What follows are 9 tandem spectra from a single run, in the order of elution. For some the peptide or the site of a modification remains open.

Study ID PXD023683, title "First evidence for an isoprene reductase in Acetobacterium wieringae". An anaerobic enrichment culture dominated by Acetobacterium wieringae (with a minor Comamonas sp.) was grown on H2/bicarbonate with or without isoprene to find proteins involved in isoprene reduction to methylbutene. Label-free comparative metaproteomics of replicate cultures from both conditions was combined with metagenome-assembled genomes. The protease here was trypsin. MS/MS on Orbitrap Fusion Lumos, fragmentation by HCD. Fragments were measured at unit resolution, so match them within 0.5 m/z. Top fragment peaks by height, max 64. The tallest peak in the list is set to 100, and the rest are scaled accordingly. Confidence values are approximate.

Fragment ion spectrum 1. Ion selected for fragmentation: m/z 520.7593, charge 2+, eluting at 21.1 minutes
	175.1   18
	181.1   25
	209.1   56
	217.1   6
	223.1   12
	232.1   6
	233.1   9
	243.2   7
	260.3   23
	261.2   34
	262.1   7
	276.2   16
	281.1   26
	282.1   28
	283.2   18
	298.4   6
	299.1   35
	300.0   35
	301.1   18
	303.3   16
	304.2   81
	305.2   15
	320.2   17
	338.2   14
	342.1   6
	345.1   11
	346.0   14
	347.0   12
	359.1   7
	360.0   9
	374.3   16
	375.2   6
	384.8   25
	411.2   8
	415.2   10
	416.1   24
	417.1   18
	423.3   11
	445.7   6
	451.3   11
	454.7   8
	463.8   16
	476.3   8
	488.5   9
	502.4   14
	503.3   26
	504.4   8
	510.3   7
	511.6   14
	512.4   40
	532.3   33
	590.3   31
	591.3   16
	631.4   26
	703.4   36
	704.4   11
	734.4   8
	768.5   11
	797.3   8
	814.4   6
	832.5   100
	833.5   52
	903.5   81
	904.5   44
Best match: HAEAESQLR (confidence 85%)
Peak labels:
	175.1   18 <y1>
	181.1   25 <a2>
	209.1   56 <b2>
	217.1   6 <unassigned>
	223.1   12 <unassigned>
	232.1   6 <unassigned>
	233.1   9 <unassigned>
	243.2   7 <y4-H2O^2>
	260.3   23 <unassigned>
	261.2   34 <unassigned>
	262.1   7 <unassigned>
	276.2   16 <unassigned>
	281.1   26 <unassigned>
	282.1   28 <unassigned>
	283.2   18 <unassigned>
	298.4   6 <unassigned>
	299.1   35 <unassigned>
	300.0   35 <unassigned>
	301.1   18 <unassigned>
	303.3   16 <unassigned>
	304.2   81 <unassigned>
	305.2   15 <unassigned>
	320.2   17 <b3-H2O>
	338.2   14 <b3>
	342.1   6 <unassigned>
	345.1   11 <unassigned>
	346.0   14 <unassigned>
	347.0   12 <unassigned>
	359.1   7 <unassigned>
	360.0   9 <unassigned>
	374.3   16 <unassigned>
	375.2   6 <unassigned>
	384.8   25 <unassigned>
	411.2   8 <unassigned>
	415.2   10 <unassigned>
	416.1   24 <unassigned>
	417.1   18 <unassigned>
	423.3   11 <unassigned>
	445.7   6 <unassigned>
	451.3   11 <unassigned>
	454.7   8 <unassigned>
	463.8   16 <unassigned>
	476.3   8 <unassigned>
	488.5   9 <unassigned>
	502.4   14 <unassigned>
	503.3   26 <y4>
	504.4   8 <y4 13C>
	510.3   7 <a5>
	511.6   14 <precursor-H2O^2>
	512.4   40 <unassigned>
	532.3   33 <unassigned>
	590.3   31 <unassigned>
	591.3   16 <unassigned>
	631.4   26 <unassigned>
	703.4   36 <y6>
	704.4   11 <y6 13C>
	734.4   8 <unassigned>
	768.5   11 <unassigned>
	797.3   8 <unassigned>
	814.4   6 <y7-H2O>
	832.5   100 <y7>
	833.5   52 <y7 13C>
	903.5   81 <y8>
	904.5   44 <y8 13C>

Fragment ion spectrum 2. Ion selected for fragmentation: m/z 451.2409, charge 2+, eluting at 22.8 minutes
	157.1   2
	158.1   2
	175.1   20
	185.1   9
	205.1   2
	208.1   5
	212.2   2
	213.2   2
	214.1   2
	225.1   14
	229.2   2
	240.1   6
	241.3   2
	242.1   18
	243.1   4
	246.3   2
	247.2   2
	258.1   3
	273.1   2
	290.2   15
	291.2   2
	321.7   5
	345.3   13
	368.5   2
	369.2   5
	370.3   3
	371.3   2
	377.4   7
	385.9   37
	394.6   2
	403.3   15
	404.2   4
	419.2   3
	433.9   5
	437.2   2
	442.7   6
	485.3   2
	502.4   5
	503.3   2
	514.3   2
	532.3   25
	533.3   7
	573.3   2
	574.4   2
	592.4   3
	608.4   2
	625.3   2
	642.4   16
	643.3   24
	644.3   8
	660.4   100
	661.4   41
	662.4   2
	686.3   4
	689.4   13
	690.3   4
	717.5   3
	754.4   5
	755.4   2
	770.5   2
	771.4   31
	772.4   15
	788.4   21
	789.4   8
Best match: unknown

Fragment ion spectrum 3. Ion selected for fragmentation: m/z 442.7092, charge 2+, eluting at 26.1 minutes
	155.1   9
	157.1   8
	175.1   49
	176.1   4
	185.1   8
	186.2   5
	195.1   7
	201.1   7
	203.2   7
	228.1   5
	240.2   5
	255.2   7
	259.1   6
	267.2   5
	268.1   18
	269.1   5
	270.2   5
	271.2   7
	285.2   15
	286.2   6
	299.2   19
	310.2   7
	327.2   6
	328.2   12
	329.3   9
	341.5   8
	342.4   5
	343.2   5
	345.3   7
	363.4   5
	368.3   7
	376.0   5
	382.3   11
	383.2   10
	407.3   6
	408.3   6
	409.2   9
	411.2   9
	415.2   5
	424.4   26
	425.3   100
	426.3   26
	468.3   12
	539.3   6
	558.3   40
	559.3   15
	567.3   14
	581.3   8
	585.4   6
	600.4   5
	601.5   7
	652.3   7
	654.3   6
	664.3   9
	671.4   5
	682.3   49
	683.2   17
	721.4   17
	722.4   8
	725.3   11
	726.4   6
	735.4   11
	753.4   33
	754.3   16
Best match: TGDHGVDAI (confidence 80%)
Peak labels:
	155.1   9 <unassigned>
	157.1   8 <unassigned>
	175.1   49 <unassigned>
	176.1   4 <unassigned>
	185.1   8 <unassigned>
	186.2   5 <unassigned>
	195.1   7 <unassigned>
	201.1   7 <unassigned>
	203.2   7 <y2>
	228.1   5 <unassigned>
	240.2   5 <unassigned>
	255.2   7 <unassigned>
	259.1   6 <unassigned>
	267.2   5 <unassigned>
	268.1   18 <unassigned>
	269.1   5 <unassigned>
	270.2   5 <unassigned>
	271.2   7 <unassigned>
	285.2   15 <unassigned>
	286.2   6 <unassigned>
	299.2   19 <unassigned>
	310.2   7 <unassigned>
	327.2   6 <unassigned>
	328.2   12 <unassigned>
	329.3   9 <unassigned>
	341.5   8 <unassigned>
	342.4   5 <unassigned>
	343.2   5 <unassigned>
	345.3   7 <unassigned>
	363.4   5 <unassigned>
	368.3   7 <unassigned>
	376.0   5 <unassigned>
	382.3   11 <unassigned>
	383.2   10 <unassigned>
	407.3   6 <unassigned>
	408.3   6 <unassigned>
	409.2   9 <unassigned>
	411.2   9 <b4>
	415.2   5 <unassigned>
	424.4   26 <unassigned>
	425.3   100 <unassigned>
	426.3   26 <unassigned>
	468.3   12 <b5>
	539.3   6 <a6>
	558.3   40 <unassigned>
	559.3   15 <unassigned>
	567.3   14 <b6>
	581.3   8 <unassigned>
	585.4   6 <unassigned>
	600.4   5 <unassigned>
	601.5   7 <unassigned>
	652.3   7 <unassigned>
	654.3   6 <unassigned>
	664.3   9 <b7-H2O>
	671.4   5 <unassigned>
	682.3   49 <b7>
	683.2   17 <b7 13C>
	721.4   17 <unassigned>
	722.4   8 <unassigned>
	725.3   11 <a8>
	726.4   6 <unassigned>
	735.4   11 <b8-H2O>
	753.4   33 <b8>
	754.3   16 <b8 13C>

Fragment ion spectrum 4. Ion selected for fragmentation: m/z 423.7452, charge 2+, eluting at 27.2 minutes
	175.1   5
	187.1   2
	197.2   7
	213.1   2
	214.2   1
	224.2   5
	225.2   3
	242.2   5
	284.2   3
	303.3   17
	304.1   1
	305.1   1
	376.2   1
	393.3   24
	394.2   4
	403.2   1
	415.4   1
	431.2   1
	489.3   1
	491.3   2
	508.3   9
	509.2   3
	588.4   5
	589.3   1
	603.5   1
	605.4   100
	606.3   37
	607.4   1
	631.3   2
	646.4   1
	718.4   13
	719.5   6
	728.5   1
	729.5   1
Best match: KLPDAFR (confidence 95%)
Peak labels:
	175.1   5 <y1>
	187.1   2 <unassigned>
	197.2   7 <unassigned>
	213.1   2 <unassigned>
	214.2   1 <unassigned>
	224.2   5 <b2-H2O>
	225.2   3 <unassigned>
	242.2   5 <b2>
	284.2   3 <unassigned>
	303.3   17 <y5^2>
	304.1   1 <unassigned>
	305.1   1 <unassigned>
	376.2   1 <unassigned>
	393.3   24 <y3>
	394.2   4 <y3 13C>
	403.2   1 <unassigned>
	415.4   1 <unassigned>
	431.2   1 <unassigned>
	489.3   1 <unassigned>
	491.3   2 <unassigned>
	508.3   9 <y4>
	509.2   3 <y4 13C>
	588.4   5 <y5-NH3>
	589.3   1 <y5-NH3 13C>
	603.5   1 <unassigned>
	605.4   100 <y5>
	606.3   37 <y5 13C>
	607.4   1 <unassigned>
	631.3   2 <unassigned>
	646.4   1 <unassigned>
	718.4   13 <y6>
	719.5   6 <y6 13C>
	728.5   1 <unassigned>
	729.5   1 <unassigned>

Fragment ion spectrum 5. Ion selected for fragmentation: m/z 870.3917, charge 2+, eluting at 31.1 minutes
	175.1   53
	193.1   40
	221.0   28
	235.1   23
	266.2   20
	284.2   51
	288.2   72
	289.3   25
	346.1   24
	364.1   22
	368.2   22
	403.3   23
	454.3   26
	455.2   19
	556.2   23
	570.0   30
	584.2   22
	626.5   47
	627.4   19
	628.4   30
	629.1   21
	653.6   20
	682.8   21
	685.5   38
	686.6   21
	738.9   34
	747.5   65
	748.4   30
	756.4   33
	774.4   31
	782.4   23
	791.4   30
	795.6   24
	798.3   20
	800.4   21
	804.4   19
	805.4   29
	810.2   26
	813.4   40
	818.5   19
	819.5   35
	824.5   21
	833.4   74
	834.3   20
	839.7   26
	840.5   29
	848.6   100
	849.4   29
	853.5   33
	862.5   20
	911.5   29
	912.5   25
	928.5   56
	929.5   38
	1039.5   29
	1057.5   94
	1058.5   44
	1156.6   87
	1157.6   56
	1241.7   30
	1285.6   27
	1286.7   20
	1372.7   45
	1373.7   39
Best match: GYFSEVEDTEEAVHK (confidence 99%)
Peak labels:
	175.1   53 <unassigned>
	193.1   40 <a2>
	221.0   28 <b2>
	235.1   23 <unassigned>
	266.2   20 <y2-H2O>
	284.2   51 <y2>
	288.2   72 <unassigned>
	289.3   25 <unassigned>
	346.1   24 <unassigned>
	364.1   22 <unassigned>
	368.2   22 <b3>
	403.3   23 <unassigned>
	454.3   26 <y4>
	455.2   19 <b4>
	556.2   23 <unassigned>
	570.0   30 <unassigned>
	584.2   22 <b5>
	626.5   47 <unassigned>
	627.4   19 <unassigned>
	628.4   30 <unassigned>
	629.1   21 <unassigned>
	653.6   20 <unassigned>
	682.8   21 <unassigned>
	685.5   38 <unassigned>
	686.6   21 <unassigned>
	738.9   34 <unassigned>
	747.5   65 <unassigned>
	748.4   30 <unassigned>
	756.4   33 <unassigned>
	774.4   31 <unassigned>
	782.4   23 <unassigned>
	791.4   30 <unassigned>
	795.6   24 <unassigned>
	798.3   20 <unassigned>
	800.4   21 <unassigned>
	804.4   19 <unassigned>
	805.4   29 <unassigned>
	810.2   26 <unassigned>
	813.4   40 <y7>
	818.5   19 <unassigned>
	819.5   35 <unassigned>
	824.5   21 <unassigned>
	833.4   74 <unassigned>
	834.3   20 <unassigned>
	839.7   26 <unassigned>
	840.5   29 <unassigned>
	848.6   100 <unassigned>
	849.4   29 <unassigned>
	853.5   33 <unassigned>
	862.5   20 <unassigned>
	911.5   29 <y8-NH3>
	912.5   25 <unassigned>
	928.5   56 <y8>
	929.5   38 <y8 13C>
	1039.5   29 <y9-H2O>
	1057.5   94 <y9>
	1058.5   44 <y9 13C>
	1156.6   87 <y10>
	1157.6   56 <unassigned>
	1241.7   30 <unassigned>
	1285.6   27 <y11>
	1286.7   20 <y11 13C>
	1372.7   45 <y12>
	1373.7   39 <y12 13C>

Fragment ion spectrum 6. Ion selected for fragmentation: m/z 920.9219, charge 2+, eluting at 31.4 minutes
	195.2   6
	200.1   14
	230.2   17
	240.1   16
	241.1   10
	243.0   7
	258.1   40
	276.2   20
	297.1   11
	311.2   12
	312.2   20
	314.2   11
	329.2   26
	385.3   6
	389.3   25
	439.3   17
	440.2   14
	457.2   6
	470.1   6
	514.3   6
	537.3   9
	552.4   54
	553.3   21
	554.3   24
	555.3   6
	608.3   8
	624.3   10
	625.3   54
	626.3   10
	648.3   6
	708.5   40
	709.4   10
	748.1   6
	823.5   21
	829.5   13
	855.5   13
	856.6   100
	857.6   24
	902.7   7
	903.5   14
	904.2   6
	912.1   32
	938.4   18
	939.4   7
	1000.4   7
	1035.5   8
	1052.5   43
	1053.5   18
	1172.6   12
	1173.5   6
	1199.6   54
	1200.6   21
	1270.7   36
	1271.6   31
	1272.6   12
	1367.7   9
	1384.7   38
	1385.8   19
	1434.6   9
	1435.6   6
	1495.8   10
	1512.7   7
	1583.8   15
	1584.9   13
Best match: QEAQNAFNDDGVYLEK (confidence 99%)
Peak labels:
	195.2   6 <unassigned>
	200.1   14 <unassigned>
	230.2   17 <a2>
	240.1   16 <b2-H2O>
	241.1   10 <unassigned>
	243.0   7 <unassigned>
	258.1   40 <b2>
	276.2   20 <y2>
	297.1   11 <unassigned>
	311.2   12 <b3-H2O>
	312.2   20 <b3-NH3>
	314.2   11 <unassigned>
	329.2   26 <b3>
	385.3   6 <unassigned>
	389.3   25 <y3>
	439.3   17 <b4-H2O>
	440.2   14 <unassigned>
	457.2   6 <b4>
	470.1   6 <unassigned>
	514.3   6 <unassigned>
	537.3   9 <unassigned>
	552.4   54 <y4>
	553.3   21 <unassigned>
	554.3   24 <b5-NH3>
	555.3   6 <b5-NH3 13C>
	608.3   8 <unassigned>
	624.3   10 <b6-H2O>
	625.3   54 <b6-NH3>
	626.3   10 <b6-NH3 13C>
	648.3   6 <unassigned>
	708.5   40 <y6>
	709.4   10 <y6 13C>
	748.1   6 <y13-H2O^2>
	823.5   21 <y7>
	829.5   13 <unassigned>
	855.5   13 <unassigned>
	856.6   100 <unassigned>
	857.6   24 <unassigned>
	902.7   7 <unassigned>
	903.5   14 <b8>
	904.2   6 <unassigned>
	912.1   32 <precursor-H2O^2>
	938.4   18 <y8>
	939.4   7 <y8 13C>
	1000.4   7 <b9-H2O>
	1035.5   8 <y9-NH3>
	1052.5   43 <y9>
	1053.5   18 <y9 13C>
	1172.6   12 <b11-H2O>
	1173.5   6 <unassigned>
	1199.6   54 <y10>
	1200.6   21 <y10 13C>
	1270.7   36 <y11>
	1271.6   31 <y11 13C>
	1272.6   12 <unassigned>
	1367.7   9 <y12-NH3>
	1384.7   38 <y12>
	1385.8   19 <y12 13C>
	1434.6   9 <b13-H2O>
	1435.6   6 <unassigned>
	1495.8   10 <y13-NH3>
	1512.7   7 <y13>
	1583.8   15 <y14>
	1584.9   13 <y14 13C>

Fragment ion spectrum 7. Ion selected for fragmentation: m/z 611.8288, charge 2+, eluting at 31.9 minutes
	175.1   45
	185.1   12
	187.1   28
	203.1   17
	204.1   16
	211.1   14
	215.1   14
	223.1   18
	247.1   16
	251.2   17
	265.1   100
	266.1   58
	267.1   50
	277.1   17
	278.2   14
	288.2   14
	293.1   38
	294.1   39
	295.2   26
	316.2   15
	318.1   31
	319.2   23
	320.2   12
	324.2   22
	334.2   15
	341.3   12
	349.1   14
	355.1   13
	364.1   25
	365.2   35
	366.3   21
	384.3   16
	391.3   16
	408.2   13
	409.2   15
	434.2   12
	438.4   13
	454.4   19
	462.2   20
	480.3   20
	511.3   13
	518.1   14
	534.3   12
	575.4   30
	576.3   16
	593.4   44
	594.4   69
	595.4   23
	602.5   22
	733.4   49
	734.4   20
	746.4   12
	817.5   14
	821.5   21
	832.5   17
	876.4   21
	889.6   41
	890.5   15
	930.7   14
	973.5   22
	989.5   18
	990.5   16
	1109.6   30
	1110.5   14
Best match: IGYGVGTPSMIK (confidence 65%)
Peak labels:
	175.1   45 <unassigned>
	185.1   12 <unassigned>
	187.1   28 <unassigned>
	203.1   17 <unassigned>
	204.1   16 <unassigned>
	211.1   14 <unassigned>
	215.1   14 <unassigned>
	223.1   18 <unassigned>
	247.1   16 <unassigned>
	251.2   17 <unassigned>
	265.1   100 <unassigned>
	266.1   58 <unassigned>
	267.1   50 <unassigned>
	277.1   17 <unassigned>
	278.2   14 <unassigned>
	288.2   14 <unassigned>
	293.1   38 <unassigned>
	294.1   39 <unassigned>
	295.2   26 <unassigned>
	316.2   15 <b3-H2O>
	318.1   31 <unassigned>
	319.2   23 <unassigned>
	320.2   12 <unassigned>
	324.2   22 <unassigned>
	334.2   15 <b3>
	341.3   12 <unassigned>
	349.1   14 <unassigned>
	355.1   13 <unassigned>
	364.1   25 <unassigned>
	365.2   35 <unassigned>
	366.3   21 <unassigned>
	384.3   16 <unassigned>
	391.3   16 <y3 or b4>
	408.2   13 <unassigned>
	409.2   15 <unassigned>
	434.2   12 <unassigned>
	438.4   13 <unassigned>
	454.4   19 <unassigned>
	462.2   20 <a5>
	480.3   20 <unassigned>
	511.3   13 <unassigned>
	518.1   14 <unassigned>
	534.3   12 <unassigned>
	575.4   30 <y5>
	576.3   16 <unassigned>
	593.4   44 <unassigned>
	594.4   69 <unassigned>
	595.4   23 <unassigned>
	602.5   22 <unassigned>
	733.4   49 <y7>
	734.4   20 <y7 13C>
	746.4   12 <unassigned>
	817.5   14 <unassigned>
	821.5   21 <unassigned>
	832.5   17 <y8 or b9>
	876.4   21 <unassigned>
	889.6   41 <y9>
	890.5   15 <y9 13C>
	930.7   14 <unassigned>
	973.5   22 <unassigned>
	989.5   18 <unassigned>
	990.5   16 <unassigned>
	1109.6   30 <y11>
	1110.5   14 <y11 13C>

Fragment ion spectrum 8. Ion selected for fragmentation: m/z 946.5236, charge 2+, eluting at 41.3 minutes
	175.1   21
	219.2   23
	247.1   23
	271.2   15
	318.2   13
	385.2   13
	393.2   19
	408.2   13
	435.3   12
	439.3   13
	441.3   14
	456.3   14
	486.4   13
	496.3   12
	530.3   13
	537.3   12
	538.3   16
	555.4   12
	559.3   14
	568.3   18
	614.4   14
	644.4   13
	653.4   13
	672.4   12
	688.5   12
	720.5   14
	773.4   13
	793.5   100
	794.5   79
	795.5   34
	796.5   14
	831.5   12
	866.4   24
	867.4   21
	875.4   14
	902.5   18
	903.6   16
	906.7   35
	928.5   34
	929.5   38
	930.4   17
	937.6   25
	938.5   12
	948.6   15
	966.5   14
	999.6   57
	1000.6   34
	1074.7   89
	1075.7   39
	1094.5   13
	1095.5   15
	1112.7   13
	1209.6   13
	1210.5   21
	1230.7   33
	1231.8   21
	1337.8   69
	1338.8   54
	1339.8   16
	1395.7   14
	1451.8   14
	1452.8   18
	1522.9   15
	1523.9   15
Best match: QAAVANPGAIPAPLLDFAR (confidence 99%)
Peak labels:
	175.1   21 <y1>
	219.2   23 <unassigned>
	247.1   23 <unassigned>
	271.2   15 <b3>
	318.2   13 <unassigned>
	385.2   13 <unassigned>
	393.2   19 <y3>
	408.2   13 <unassigned>
	435.3   12 <unassigned>
	439.3   13 <unassigned>
	441.3   14 <b5>
	456.3   14 <unassigned>
	486.4   13 <unassigned>
	496.3   12 <unassigned>
	530.3   13 <unassigned>
	537.3   12 <b6-H2O>
	538.3   16 <b6-NH3>
	555.4   12 <b6>
	559.3   14 <unassigned>
	568.3   18 <unassigned>
	614.4   14 <unassigned>
	644.4   13 <unassigned>
	653.4   13 <unassigned>
	672.4   12 <unassigned>
	688.5   12 <unassigned>
	720.5   14 <unassigned>
	773.4   13 <unassigned>
	793.5   100 <unassigned>
	794.5   79 <unassigned>
	795.5   34 <unassigned>
	796.5   14 <unassigned>
	831.5   12 <y7>
	866.4   24 <unassigned>
	867.4   21 <unassigned>
	875.4   14 <b10-H2O>
	902.5   18 <y8>
	903.6   16 <unassigned>
	906.7   35 <unassigned>
	928.5   34 <unassigned>
	929.5   38 <unassigned>
	930.4   17 <unassigned>
	937.6   25 <precursor-H2O^2>
	938.5   12 <unassigned>
	948.6   15 <unassigned>
	966.5   14 <unassigned>
	999.6   57 <y9>
	1000.6   34 <y9 13C>
	1074.7   89 <unassigned>
	1075.7   39 <unassigned>
	1094.5   13 <unassigned>
	1095.5   15 <unassigned>
	1112.7   13 <y10>
	1209.6   13 <unassigned>
	1210.5   21 <unassigned>
	1230.7   33 <unassigned>
	1231.8   21 <unassigned>
	1337.8   69 <y13>
	1338.8   54 <y13 13C>
	1339.8   16 <unassigned>
	1395.7   14 <unassigned>
	1451.8   14 <y14>
	1452.8   18 <unassigned>
	1522.9   15 <y15>
	1523.9   15 <y15 13C>

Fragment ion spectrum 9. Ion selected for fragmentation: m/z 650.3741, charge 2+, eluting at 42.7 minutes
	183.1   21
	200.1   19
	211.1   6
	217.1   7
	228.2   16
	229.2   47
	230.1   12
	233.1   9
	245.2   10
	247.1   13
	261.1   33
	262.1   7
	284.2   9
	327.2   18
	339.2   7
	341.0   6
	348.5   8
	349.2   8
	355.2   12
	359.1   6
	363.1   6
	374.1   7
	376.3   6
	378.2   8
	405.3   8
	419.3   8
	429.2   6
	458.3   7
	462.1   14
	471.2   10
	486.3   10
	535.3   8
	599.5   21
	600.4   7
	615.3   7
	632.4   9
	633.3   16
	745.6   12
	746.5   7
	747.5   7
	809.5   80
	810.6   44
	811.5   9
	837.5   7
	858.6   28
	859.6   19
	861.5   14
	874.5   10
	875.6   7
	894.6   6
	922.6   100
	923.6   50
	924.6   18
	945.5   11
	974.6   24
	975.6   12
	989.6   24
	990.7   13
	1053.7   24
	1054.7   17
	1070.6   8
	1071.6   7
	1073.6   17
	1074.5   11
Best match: KPM(+15.99)ILPILMEV (confidence 98%)
Peak labels:
	183.1   21 <unassigned>
	200.1   19 <unassigned>
	211.1   6 <unassigned>
	217.1   7 <unassigned>
	228.2   16 <unassigned>
	229.2   47 <y2-H2O>
	230.1   12 <unassigned>
	233.1   9 <unassigned>
	245.2   10 <unassigned>
	247.1   13 <y2>
	261.1   33 <unassigned>
	262.1   7 <unassigned>
	284.2   9 <unassigned>
	327.2   18 <unassigned>
	339.2   7 <unassigned>
	341.0   6 <unassigned>
	348.5   8 <unassigned>
	349.2   8 <unassigned>
	355.2   12 <b3-H2O>
	359.1   6 <unassigned>
	363.1   6 <unassigned>
	374.1   7 <unassigned>
	376.3   6 <unassigned>
	378.2   8 <y3>
	405.3   8 <b7^2>
	419.3   8 <unassigned>
	429.2   6 <unassigned>
	458.3   7 <a4>
	462.1   14 <unassigned>
	471.2   10 <unassigned>
	486.3   10 <b4>
	535.3   8 <unassigned>
	599.5   21 <b5>
	600.4   7 <b5 13C>
	615.3   7 <unassigned>
	632.4   9 <unassigned>
	633.3   16 <unassigned>
	745.6   12 <unassigned>
	746.5   7 <unassigned>
	747.5   7 <unassigned>
	809.5   80 <b7>
	810.6   44 <b7 13C>
	811.5   9 <unassigned>
	837.5   7 <unassigned>
	858.6   28 <unassigned>
	859.6   19 <unassigned>
	861.5   14 <unassigned>
	874.5   10 <unassigned>
	875.6   7 <unassigned>
	894.6   6 <a8>
	922.6   100 <b8>
	923.6   50 <b8 13C>
	924.6   18 <unassigned>
	945.5   11 <unassigned>
	974.6   24 <unassigned>
	975.6   12 <unassigned>
	989.6   24 <unassigned>
	990.7   13 <unassigned>
	1053.7   24 <b9>
	1054.7   17 <b9 13C>
	1070.6   8 <unassigned>
	1071.6   7 <unassigned>
	1073.6   17 <unassigned>
	1074.5   11 <unassigned>